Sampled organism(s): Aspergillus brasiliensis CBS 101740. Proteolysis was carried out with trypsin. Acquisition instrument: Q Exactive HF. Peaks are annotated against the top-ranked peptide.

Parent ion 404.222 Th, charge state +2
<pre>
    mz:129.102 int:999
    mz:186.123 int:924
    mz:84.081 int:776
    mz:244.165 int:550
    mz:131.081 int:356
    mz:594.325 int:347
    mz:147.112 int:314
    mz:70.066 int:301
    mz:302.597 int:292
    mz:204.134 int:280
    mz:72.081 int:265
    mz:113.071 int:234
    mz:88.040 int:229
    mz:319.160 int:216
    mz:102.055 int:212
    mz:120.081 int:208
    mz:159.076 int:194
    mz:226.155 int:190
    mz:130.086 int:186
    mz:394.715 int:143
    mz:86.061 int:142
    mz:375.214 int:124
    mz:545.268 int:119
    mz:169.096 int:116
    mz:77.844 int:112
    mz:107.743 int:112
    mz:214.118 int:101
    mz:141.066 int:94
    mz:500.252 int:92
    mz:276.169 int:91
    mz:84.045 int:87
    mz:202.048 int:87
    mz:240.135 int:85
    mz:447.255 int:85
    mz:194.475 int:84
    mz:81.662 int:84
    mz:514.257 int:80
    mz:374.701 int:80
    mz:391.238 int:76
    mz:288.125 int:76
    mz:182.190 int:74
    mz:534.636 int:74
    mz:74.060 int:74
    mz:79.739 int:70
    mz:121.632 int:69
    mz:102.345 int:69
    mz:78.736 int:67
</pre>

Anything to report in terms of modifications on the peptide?
No reportable modification.

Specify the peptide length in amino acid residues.
Residue count: 7.

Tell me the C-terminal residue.
Lysine [K].

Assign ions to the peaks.
mz,ion
129.102,y1-H2O+
186.123,a2+
84.081,imm K-NH3
594.325,y5+
147.112,y1+
204.134,y2+
72.081,imm V
88.040,imm D
319.160,y3+
120.081,imm F
130.086,y1-NH3+
214.118,b2+
447.255,y4+

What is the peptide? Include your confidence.
#1 NVFKDGK - 0.99

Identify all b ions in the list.
b2.

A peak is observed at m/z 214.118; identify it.
At m/z 214.118: b2+, corresponding to the first 2 residues (NV), charge 1+.